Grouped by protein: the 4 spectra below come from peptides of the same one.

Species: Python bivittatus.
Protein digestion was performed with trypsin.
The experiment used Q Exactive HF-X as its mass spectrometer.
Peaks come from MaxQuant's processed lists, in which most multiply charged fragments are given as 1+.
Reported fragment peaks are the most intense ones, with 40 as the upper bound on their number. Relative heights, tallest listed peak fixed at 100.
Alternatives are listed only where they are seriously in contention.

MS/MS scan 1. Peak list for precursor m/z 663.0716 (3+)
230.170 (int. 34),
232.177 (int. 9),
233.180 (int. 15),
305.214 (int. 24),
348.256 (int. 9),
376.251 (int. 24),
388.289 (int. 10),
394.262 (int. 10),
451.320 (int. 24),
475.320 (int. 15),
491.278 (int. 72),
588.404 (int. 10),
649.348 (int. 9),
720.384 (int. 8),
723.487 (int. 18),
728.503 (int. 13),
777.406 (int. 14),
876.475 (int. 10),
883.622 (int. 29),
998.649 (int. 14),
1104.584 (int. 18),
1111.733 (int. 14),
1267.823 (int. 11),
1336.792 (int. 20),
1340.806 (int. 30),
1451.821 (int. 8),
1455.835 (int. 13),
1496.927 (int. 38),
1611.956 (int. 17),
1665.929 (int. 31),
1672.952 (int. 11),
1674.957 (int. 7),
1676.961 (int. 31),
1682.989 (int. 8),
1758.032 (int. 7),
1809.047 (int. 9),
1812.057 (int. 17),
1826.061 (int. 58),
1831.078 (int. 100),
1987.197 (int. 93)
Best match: [TMTpro]-AN[Deamidated]SAAGVLDK[TMTpro]K[TMTpro]
Match probability: 99%
Peak identities: {"precursor": 1987.197, "b2": 491.278, "y9": 1496.927, "y2": 883.622, "y1": 451.320, "b1": 376.251, "cleaved tag": 305.214, "b9": 1104.584, "y10": 1611.956, "y3": 998.649, "b6": 777.406, "y4": 1111.733, "y6": 1267.823, "b7": 876.475, "b4": 649.348, "a1": 348.256, "b5": 720.384}

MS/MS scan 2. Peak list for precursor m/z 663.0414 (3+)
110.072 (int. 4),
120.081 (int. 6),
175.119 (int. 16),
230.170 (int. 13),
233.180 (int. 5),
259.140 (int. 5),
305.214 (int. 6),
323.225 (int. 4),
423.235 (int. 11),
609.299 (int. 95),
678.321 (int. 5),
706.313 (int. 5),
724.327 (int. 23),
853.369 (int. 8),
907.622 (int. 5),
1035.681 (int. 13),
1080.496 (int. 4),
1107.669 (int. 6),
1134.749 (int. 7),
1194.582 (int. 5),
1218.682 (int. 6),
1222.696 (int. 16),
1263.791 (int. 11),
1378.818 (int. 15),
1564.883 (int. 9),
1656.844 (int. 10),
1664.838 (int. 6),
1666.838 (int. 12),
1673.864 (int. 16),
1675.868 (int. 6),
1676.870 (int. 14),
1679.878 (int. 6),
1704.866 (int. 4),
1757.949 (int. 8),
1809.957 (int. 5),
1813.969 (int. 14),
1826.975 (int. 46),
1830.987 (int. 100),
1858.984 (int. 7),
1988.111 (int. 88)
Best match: [TMTpro]-GK[TMTpro]LQVEN[Deamidated]GEFTR
Match probability: 99%
Peak identities: {"y5": 609.299, "y6": 724.327, "y1": 175.119, "b7": 1378.818, "b4": 1035.681, "y3": 423.235, "b6": 1263.791, "b9": 1564.883, "y7": 853.369, "b5": 1134.749, "cleaved tag": 305.214, "Imm-F": 120.081, "y6-H2O": 706.313, "b3": 907.622, "y2-NH3": 259.140, "y9": 1080.496}

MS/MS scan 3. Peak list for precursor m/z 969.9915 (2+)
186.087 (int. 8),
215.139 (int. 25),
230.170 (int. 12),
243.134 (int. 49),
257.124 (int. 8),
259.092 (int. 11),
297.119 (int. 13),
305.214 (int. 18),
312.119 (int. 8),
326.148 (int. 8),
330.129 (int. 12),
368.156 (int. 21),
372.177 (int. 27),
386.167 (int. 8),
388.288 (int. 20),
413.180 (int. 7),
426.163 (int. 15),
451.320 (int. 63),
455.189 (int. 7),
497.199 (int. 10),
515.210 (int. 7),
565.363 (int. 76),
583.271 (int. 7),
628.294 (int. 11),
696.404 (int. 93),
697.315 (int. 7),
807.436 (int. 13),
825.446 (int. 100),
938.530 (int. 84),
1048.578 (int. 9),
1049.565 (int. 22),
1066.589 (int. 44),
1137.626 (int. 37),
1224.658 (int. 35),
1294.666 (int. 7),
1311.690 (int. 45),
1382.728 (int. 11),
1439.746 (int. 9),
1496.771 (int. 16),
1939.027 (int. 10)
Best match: LEEAGGASSAQLEMNK[TMTpro]
Match probability: 99%
Peak identities: {"y4": 825.446, "y3": 696.404, "y5": 938.530, "y2": 565.363, "y1": 451.320, "b2": 243.134, "y9": 1311.690, "y6": 1066.589, "y7": 1137.626, "y8": 1224.658, "b3": 372.177, "a2": 215.139, "y6-NH3": 1049.565, "cleaved tag": 305.214, "y12": 1496.771, "y4-H2O": 807.436, "internal-EEA": 330.129, "internal-EE": 259.092, "b7": 628.294, "y10": 1382.728, "y11": 1439.746, "y6-H2O": 1048.578, "internal-AGGA": 257.124, "internal-EEA-H2O": 312.119, "internal-AGG": 186.087, "y9-NH3": 1294.666, "b8-H2O": 697.315}

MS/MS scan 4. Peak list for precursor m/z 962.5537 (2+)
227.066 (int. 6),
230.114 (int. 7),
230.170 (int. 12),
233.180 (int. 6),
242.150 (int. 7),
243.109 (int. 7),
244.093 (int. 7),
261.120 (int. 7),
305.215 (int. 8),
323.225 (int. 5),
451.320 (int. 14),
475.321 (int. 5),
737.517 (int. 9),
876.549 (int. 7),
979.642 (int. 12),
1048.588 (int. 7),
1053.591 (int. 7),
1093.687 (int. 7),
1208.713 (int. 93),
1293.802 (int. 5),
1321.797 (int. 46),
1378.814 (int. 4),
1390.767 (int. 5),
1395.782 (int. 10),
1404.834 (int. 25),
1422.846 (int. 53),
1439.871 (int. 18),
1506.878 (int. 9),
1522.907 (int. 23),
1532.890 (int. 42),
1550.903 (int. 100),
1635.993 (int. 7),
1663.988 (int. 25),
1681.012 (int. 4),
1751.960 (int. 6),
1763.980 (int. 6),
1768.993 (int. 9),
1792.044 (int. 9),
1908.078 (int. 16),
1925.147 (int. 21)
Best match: [TMTpro]-K[TMTpro]LENDITQIQN
Match probability: 99%
Peak identities: {"b8": 1550.903, "b5": 1208.713, "b7": 1422.846, "b6": 1321.797, "b8-H2O": 1532.890, "b9": 1663.988, "b7-H2O": 1404.834, "a8": 1522.907, "b3": 979.642, "b1": 737.517, "b10": 1792.044, "cleaved tag": 305.215, "internal-TQ": 230.114, "y2-NH3": 244.093, "internal-QI": 242.150, "a9": 1635.993, "y2-H2O": 243.109, "b4": 1093.687, "y2": 261.120, "a6": 1293.802}

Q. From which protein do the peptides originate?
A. Myosin heavy chain, cardiac muscle isoform isoform X3 (LOC103050634, A0A9F2QWV4).